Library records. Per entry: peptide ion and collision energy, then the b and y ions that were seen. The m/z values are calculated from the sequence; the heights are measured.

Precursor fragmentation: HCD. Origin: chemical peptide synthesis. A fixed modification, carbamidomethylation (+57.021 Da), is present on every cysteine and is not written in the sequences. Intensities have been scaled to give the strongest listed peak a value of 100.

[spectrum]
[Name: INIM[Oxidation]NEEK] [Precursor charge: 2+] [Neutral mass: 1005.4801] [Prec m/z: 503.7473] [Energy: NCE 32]
893.403 ... 100 (y_7), 779.360 ... 89 (y_6), 666.276 ... 66 (y_5), 519.241 ... 37 (y_4), 447.205 ... 4 (y_7++), 405.198 ... 6 (y_3)
390.184 ... 7 (y_6++), 341.218 ... 9 (b_3), 276.155 ... 16 (y_2), 228.134 ... 75 (b_2), 147.113 ... 12 (y_1)

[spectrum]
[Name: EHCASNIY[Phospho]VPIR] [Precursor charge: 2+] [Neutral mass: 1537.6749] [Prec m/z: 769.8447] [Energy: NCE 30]
1272.581 ... 75 (y_10), 1112.550 ... 74 (y_9), 1041.513 ... 89 (y_8), 954.481 ... 20 (y_7), 840.438 ... 32 (y_6), 812.336 ... 14 (b_7)
727.354 ... 64 (y_5), 705.323 ... 28 (y_11++), 498.177 ... 7 (b_4), 484.324 ... 34 (y_4), 427.139 ... 49 (b_3), 385.256 ... 96 (y_3)
267.109 ... 98 (b_2), 175.119 ... 100 (y_1)

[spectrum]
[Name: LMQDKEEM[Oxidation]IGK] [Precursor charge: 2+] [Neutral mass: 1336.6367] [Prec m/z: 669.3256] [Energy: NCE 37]
1224.560 ... 4 (y_10), 1093.519 ... 11 (y_9), 1021.433 ... 8 (b_8), 965.461 ... 30 (y_8), 874.398 ... 17 (b_7), 850.434 ... 18 (y_7)
745.355 ... 13 (b_6), 722.339 ... 22 (y_6), 616.312 ... 5 (b_5), 612.784 ... 19 (y_10++), 593.296 ... 18 (y_5), 547.263 ... 3 (y_9++)
488.217 ... 8 (b_4), 483.234 ... 8 (y_8++), 464.254 ... 17 (y_4), 425.721 ... 3 (y_7++), 373.190 ... 8 (b_3), 317.218 ... 28 (y_3)
245.132 ... 22 (b_2), 204.134 ... 100 (y_2), 147.113 ... 36 (y_1)

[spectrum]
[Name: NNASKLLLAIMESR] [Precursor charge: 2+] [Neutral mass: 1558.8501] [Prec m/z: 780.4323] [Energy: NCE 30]
1045.607 ... 87 (y_9), 1038.631 ... 7 (b_10), 932.523 ... 100 (y_8), 925.547 ... 9 (b_9), 854.509 ... 9 (b_8), 819.439 ... 75 (y_7)
741.425 ... 16 (b_7), 723.411 ... 28 (y_13++), 706.355 ... 75 (y_6), 635.318 ... 37 (y_5), 628.341 ... 13 (b_6), 522.234 ... 33 (y_4)
515.257 ... 9 (b_5), 391.194 ... 9 (y_3), 262.151 ... 17 (y_2), 175.119 ... 6 (y_1)

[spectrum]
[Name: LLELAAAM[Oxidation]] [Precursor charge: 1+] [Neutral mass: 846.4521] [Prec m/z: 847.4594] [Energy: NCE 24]
682.413 ... 93 (b_7), 621.291 ... 16 (y_6), 611.376 ... 100 (b_6), 540.339 ... 48 (b_5), 492.249 ... 20 (y_5), 379.165 ... 24 (y_4)
356.218 ... 13 (b_3), 308.127 ... 20 (y_3), 237.090 ... 14 (y_2)